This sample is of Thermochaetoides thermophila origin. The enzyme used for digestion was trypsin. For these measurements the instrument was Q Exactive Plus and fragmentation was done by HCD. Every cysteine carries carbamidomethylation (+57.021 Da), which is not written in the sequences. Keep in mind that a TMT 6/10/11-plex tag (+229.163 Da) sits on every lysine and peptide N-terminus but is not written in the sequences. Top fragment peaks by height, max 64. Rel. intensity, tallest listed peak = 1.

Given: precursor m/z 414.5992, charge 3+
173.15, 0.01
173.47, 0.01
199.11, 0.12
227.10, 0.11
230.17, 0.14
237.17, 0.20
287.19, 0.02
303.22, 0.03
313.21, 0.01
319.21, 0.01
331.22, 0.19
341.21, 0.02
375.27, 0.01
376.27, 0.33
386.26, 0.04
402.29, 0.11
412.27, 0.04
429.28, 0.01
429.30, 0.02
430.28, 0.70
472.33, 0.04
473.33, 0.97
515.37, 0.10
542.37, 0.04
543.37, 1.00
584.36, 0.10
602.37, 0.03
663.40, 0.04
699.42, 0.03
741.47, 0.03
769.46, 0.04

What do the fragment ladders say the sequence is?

With a charge of 3+, the precursor at m/z 414.5992 amounts to 1240.776 Da as a neutral molecule.

Here is the y series, read from the C-terminus and starting from water plus a proton (19.018):
y1 376.27: +357.25 = K(+229.16)
y2 473.33: +97.06 = P
y3 602.37: +129.04 = E
y4 699.42: +97.05 = P
MH+ minus the last y ion: 542.36 = a gap of unknown composition

b series | from N-terminus | start H+ (1.007):
b1 331.22: +330.21 = T with the terminal +229.16
b2 430.28: +99.06 = V
b3 543.37: +113.09 = L/I
b5 769.46: +226.09 = a gap that may be E + P (this step gives no order)
From the end of the b ladder to the whole peptide (MH+, less water): 454.31 = a gap that may be K(+229.16) + P (this step gives no order)

We match the spectrum to TVLPEPK, calculated mass 1240.780 Da. The steps do not tell L from I, so the letters chosen there are not shown by the ladders.

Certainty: 99%
Fragment annotation: {"376.27": "y1+", "473.33": "y2+", "237.17": "y2++", "602.37": "y3+", "699.42": "y4+", "331.22": "b1+", "430.28": "b2+", "543.37": "b3+", "769.46": "b5+", "584.36": "y3-H2O+", "341.21": "y4-H2O++", "412.27": "b2-H2O+", "303.22": "a1+", "402.29": "a2+", "515.37": "a3+", "741.47": "a5+", "199.11": "PE-CO internal", "227.10": "PE internal", "230.17": "whole tag"}